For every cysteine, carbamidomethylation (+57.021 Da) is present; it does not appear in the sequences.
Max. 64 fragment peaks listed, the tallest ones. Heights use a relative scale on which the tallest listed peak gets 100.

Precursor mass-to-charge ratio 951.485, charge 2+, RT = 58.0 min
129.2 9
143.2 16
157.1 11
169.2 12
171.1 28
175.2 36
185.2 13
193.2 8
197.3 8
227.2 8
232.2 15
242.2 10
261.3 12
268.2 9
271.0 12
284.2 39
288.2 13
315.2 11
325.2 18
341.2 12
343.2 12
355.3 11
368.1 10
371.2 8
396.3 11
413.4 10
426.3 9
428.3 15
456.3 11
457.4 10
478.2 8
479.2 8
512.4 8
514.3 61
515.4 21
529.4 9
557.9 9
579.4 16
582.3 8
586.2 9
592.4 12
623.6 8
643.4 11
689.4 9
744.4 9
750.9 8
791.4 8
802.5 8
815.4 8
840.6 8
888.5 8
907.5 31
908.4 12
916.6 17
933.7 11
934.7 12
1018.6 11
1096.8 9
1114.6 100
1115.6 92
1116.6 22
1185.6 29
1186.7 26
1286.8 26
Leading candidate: GILATCTAPTTATEPEIR (secure)
Molecular formula: C80H136N22O29S | Calculated mass: 1900.9564 Da | Cleavages seen: 14 of 17 | Species: Mycolicibacterium smegmatis
Marked peaks: 1114.6 y10 | 514.3 y4 | 284.2 b3 | 175.2 y1 | 1185.6 y11 | 171.1 b2 | 1286.8 y12 | 1186.7 y11 isotope | 515.4 y4 isotope | 916.6 y8 | 143.2 a2 | 428.3 a5 | 288.2 y2 | 456.3 b5 | 643.4 y5 | 157.1 y1-H2O | 355.3 b4 | 689.4 a7 | 744.4 y6 | 557.9 y10²⁺ | 815.4 y7

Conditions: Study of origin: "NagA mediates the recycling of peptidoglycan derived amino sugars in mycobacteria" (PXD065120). Species: Mycolicibacterium smegmatis. The sample: material: whole cells; medium: Middlebrook 7H9; time: mid-exponential phase (OD600 0.8); genotype: nagA deletion mutant. The sample was digested using trypsin. Instrument: Orbitrap Fusion. Low-resolution MS/MS; allow 0.5 m/z on fragment masses.